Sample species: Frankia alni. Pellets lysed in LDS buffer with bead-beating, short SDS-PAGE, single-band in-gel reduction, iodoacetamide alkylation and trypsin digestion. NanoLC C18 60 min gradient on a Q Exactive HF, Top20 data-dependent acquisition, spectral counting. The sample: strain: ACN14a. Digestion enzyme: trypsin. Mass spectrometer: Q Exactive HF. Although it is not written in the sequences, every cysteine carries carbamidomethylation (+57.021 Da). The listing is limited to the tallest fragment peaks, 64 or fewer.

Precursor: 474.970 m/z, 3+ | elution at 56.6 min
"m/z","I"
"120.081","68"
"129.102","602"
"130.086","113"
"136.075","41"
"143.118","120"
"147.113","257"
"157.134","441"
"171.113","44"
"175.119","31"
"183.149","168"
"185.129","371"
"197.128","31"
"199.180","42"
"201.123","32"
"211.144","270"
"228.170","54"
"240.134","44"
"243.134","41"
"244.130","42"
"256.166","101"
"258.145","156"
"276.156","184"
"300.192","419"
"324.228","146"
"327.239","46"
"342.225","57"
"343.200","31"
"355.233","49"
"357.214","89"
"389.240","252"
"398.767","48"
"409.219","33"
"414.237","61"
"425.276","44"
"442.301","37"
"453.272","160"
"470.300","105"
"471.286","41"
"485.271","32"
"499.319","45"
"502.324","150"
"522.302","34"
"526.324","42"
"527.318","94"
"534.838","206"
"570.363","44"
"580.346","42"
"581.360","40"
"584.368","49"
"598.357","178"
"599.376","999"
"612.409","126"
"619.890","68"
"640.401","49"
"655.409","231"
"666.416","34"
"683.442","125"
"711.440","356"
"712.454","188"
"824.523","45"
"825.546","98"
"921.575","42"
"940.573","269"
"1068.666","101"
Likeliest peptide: IAAVKDLLPLLEK
ID confidence: 99%
Competing matches: nothing close
Elemental formula: C67H119N15O18 | Theoretical neutral mass: 1421.8858 Da | Matched intensity: 88% | Observed mass: 1421.888 Da | Order not fixed by the main ion series: none
Ion assignments: y(5) (599.376), y(1)-H2O (129.102), a(2) (157.134), y(5)++ (300.192), b(2) (185.129), b(7) (711.440), internal-LP (211.144), y(8) (940.573), y(1) (147.113), y(3) (389.240), y(12)++ (655.409), y(9)++ (534.838), y(6) (712.454), y(2) (276.156), b(6) (598.357), internal-LP-CO (183.149), internal-PLLE (453.272), y(2)-H2O (258.145), y(4) (502.324), internal-LLP (324.228), a(7) (683.442), internal-AV-CO (143.118), y(1)-NH3 (130.086), internal-KDLL (470.300), y(9) (1068.666), b(3) (256.166), y(7) (825.546), internal-KDL (357.214), y(11)++ (619.890), internal-AVKD (414.237), a(3) (228.170), y(10)++ (584.368), b(4) (355.233), a(4) (327.239), b(8) (824.523), a(6) (570.363), internal-AV (171.113), b(9) (921.575), b(6)-H2O (580.346), y(9)-NH3++ (526.324), internal-KD (244.130), internal-LE (243.134), internal-VKD (343.200)